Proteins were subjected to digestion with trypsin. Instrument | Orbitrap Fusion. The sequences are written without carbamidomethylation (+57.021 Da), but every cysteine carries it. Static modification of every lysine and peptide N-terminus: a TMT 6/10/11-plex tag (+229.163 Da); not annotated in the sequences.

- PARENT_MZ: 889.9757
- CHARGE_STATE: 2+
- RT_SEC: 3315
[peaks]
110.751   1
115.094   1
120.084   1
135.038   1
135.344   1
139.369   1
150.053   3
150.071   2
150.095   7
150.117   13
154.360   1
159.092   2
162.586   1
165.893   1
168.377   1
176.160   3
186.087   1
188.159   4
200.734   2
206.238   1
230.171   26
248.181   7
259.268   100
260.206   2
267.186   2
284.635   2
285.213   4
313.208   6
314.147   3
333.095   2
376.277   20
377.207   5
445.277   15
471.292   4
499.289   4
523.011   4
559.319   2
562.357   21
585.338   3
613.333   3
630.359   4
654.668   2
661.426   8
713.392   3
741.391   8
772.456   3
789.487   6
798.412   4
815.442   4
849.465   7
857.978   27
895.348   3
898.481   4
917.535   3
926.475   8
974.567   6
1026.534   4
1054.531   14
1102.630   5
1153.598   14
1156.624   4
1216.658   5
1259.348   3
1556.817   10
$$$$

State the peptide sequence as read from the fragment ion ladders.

The precursor appears at m/z 889.9757 with charge 2+; its neutral mass is 1777.937 Da.

Starting from water plus a proton (19.018), the y series reads from the C-terminus:
y1 376.277: +357.259 = K(+229.16)
y2 562.357: +186.080 = W
y3 661.426: +99.069 = V
y4 789.487: +128.061 = Q
y5 917.535: +128.048 = Q
y6 974.567: +57.032 = G
y7 1102.630: +128.063 = Q
y8 1216.658: +114.028 = N
Delta mass, final y ion to intact peptide (MH+): 562.29 = perhaps M(+15.99) + W, after taking off the terminal +229.16 (order unknown)

Together the steps give <562.29>NQGQQVWK, with each open stretch written as its mass.

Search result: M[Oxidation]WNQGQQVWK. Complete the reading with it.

[TMT6plex]-M[Oxidation]W weighs 562.278, for the gap of 562.29.
The whole peptide comes to 1777.934 Da, against 1777.937 measured.

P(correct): 0.99
Matched peaks:
159.092: imm. W
230.171: whole tag
376.277: y1+
377.207: b1+
499.289: b2-CH4SO+
562.357: y2+
613.333: b3-CH4SO+
661.426: y3+
741.391: b4-CH4SO+
772.456: y4-NH3+
789.487: y4+
798.412: b5-CH4SO+
857.978: precursor-CH4SO++
917.535: y5+
926.475: b6-CH4SO+
974.567: y6+
1054.531: b7-CH4SO+
1102.630: y7+
1153.598: b8-CH4SO+
1216.658: y8+